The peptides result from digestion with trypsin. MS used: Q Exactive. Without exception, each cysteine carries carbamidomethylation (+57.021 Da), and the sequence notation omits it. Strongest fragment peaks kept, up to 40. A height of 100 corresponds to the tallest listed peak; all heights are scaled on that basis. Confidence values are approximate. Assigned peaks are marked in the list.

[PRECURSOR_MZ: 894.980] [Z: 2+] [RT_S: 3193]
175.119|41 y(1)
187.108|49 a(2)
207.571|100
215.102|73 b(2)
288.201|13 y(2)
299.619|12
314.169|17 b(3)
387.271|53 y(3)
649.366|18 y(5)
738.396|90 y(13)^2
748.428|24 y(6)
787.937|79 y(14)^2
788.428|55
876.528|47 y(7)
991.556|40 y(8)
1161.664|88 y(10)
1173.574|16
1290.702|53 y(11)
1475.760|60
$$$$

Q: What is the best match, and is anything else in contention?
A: DVVGQEGLDKVFDVLR
Chance of being right: 99%